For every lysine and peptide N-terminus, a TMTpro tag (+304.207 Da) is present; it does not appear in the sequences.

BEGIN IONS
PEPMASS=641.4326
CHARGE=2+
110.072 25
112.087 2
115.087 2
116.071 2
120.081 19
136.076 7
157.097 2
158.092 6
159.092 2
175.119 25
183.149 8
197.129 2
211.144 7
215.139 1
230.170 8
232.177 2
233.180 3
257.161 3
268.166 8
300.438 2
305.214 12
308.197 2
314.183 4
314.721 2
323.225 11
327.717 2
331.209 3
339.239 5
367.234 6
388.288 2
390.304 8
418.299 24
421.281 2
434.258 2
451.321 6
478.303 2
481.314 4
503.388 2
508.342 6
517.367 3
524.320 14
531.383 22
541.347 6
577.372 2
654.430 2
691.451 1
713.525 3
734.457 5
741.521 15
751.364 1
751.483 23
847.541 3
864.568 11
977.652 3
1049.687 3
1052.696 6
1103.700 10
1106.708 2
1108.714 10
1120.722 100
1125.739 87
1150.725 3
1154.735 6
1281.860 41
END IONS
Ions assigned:
  175.119 y1
  331.209 y3
  541.347 y5
  654.430 y6
  327.717 y6^2
  751.483 y7
  864.568 y8
  418.299 b1
  531.383 b2
  741.521 b4
  158.092 y1-NH3
  257.161 y2-NH3
  314.183 y3-NH3
  524.320 y5-NH3
  734.457 y7-NH3
  847.541 y8-NH3
  390.304 a1
  503.388 a2
  713.525 a4
  1281.860 precursor
  268.166 int(PLG)
  308.197 int(PLP)
  367.234 int(PLGV)
  421.281 int(LPLP)
  478.303 int(PLPLG)
  577.372 int(PLPLGV)
  112.087 immonium R-NH3
  305.214 tag ion
What it could be: {"LLPLPLGVR": 0.99}
PTMs: only the fixed ones
Molecular formula: C55[13C]7H109N13[15N]2O13
Bonds covered: 6 of 8
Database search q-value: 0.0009
From protein: Hemicentin-2 (HMCN2, Q8NDA2)
Residues the ladder does not order: P5-L6, G7-V8

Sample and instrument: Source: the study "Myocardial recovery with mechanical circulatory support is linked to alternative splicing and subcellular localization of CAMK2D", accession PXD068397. Species of origin: Homo sapiens. Protein cleavage by trypsin. Measurements were performed with Q Exactive HF-X as the instrument. Processing: isotope clusters collapsed and converted to charge 1; other peaks left as measured.